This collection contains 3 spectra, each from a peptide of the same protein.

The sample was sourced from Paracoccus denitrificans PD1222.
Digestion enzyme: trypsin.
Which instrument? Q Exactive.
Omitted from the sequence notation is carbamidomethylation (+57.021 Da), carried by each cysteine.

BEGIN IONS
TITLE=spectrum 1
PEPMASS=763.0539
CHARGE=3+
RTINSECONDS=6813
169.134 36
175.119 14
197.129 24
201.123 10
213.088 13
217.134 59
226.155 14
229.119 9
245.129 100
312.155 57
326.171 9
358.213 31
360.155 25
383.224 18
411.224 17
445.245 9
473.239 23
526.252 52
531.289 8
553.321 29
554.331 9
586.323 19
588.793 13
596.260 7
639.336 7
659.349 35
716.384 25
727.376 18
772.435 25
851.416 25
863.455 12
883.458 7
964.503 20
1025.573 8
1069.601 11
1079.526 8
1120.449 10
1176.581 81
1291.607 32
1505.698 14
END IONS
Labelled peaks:
mz,ion
1176.58,y10
312.16,int(PVD)
526.25,int(PVDVD)
1291.61,y11
358.21,int(PFL)
553.32,y5
360.16,int(DPF)
716.38,y6
851.42,y15²⁺
473.24,b4
964.50,y8
586.32,b5
411.22,int(PVDV)
1505.70,y13
175.12,y1
588.79,y10²⁺
863.46,y7
201.12,a2
554.33,int(PFLPV)
326.17,b3
445.25,a4
229.12,b2
1079.53,y9
Peptide: IDPFLPVDVDPDTFYGLHAR
Certainty: 99%

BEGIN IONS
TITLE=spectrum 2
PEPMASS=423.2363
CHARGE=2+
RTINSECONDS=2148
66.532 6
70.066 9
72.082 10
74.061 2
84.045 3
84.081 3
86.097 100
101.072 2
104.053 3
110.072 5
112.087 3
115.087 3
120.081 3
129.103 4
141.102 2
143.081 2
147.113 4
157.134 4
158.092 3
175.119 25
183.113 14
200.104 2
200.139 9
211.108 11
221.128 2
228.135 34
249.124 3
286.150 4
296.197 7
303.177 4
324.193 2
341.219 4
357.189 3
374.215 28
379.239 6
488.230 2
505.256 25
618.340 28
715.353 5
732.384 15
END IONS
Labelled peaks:
mz,ion
86.10,imm(L/I)
228.14,b2
618.34,y5
374.22,y3
505.26,y4
175.12,y1
732.38,y6
211.11,b2-NH3
200.14,a2
715.35,y6-NH3
303.18,y2
341.22,b3
286.15,y2-NH3
158.09,y1-NH3
84.05,imm(Q-NH3)
104.05,imm(M)
357.19,y3-NH3
112.09,imm(R-NH3)
324.19,b3-NH3
101.07,imm(Q)
200.10,int(AQ)
488.23,y4-NH3
Peptide: LNLMAQR
Certainty: 99%

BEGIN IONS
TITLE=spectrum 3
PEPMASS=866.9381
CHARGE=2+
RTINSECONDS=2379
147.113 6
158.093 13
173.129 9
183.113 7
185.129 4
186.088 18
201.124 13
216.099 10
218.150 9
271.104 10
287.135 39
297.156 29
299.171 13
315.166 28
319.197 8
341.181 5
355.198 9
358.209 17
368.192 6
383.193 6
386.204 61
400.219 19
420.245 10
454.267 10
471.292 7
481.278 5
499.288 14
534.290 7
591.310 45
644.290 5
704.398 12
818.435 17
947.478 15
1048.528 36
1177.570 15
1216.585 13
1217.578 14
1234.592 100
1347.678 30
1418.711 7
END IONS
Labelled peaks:
mz,ion
1234.59,y12
386.20,b4
591.31,y6
287.14,int(TNA)
1048.53,y10
1347.68,y13
297.16,b3-H2O
315.17,b3
400.22,int(TNAL)
186.09,int(NA)
358.21,a4
818.44,y8
947.48,y9
1177.57,y11
499.29,b5
1217.58,y12-H2O 13C
201.12,b2
299.17,int(NAL)
158.09,int(NA-CO)
1216.59,y12-H2O
704.40,y7
216.10,int(TN)
420.25,y4
173.13,a2
218.15,y2
319.20,y3
183.11,b2-H2O
534.29,y5
1418.71,y14
471.29,a5
368.19,b4-H2O
147.11,y1
481.28,b5-H2O
185.13,int(AL)
Peptide: VTNALGETENIGNTTAK
Certainty: 99%

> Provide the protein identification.
TonB-dependent siderophore receptor (Pden_4373, A1BA93).

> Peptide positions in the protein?
LNLMAQR (218-224), IDPFLPVDVDPDTFYGLHAR (291-310), VTNALGETENIGNTTAK (580-596).

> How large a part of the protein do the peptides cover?
They account for 44 of the protein's 751 residues (6%).